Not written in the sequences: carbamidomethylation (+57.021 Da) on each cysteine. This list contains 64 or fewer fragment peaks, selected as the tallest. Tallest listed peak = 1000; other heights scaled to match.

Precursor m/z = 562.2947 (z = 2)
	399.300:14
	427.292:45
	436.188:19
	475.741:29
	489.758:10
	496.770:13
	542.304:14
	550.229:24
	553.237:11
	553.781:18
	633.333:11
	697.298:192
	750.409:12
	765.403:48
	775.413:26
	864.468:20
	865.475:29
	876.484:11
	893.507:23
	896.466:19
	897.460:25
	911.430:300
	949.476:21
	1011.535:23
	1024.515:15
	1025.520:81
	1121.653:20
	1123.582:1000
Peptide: VLK[hydroxyisobutyryl]FNCEK 0.90
PTMs: hydroxyisobutyrylation on K3
Chemical formula: C50H82N12O15S
Monoisotopic mass: 1122.5743 Da
Precursor error: +0.5 ppm
Intensity explained: 79%
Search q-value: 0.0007
Organism: Mus musculus
Measured neutral mass: 1122.575 Da
Fragment ions: 399.300 = a3; 427.292 = b3; 436.188 = y3; 550.229 = y4; 553.781 = parent-NH3^2+; 697.298 = y5; 911.430 = y6; 1024.515 = y7; 1123.582 = parent

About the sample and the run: The sample was obtained from Mus musculus. Sample details: material: kidney. The protease here was trypsin. Acquired on timsTOF Pro. Fragment peaks have been charge-reduced to 1+ wherever their charge could be determined.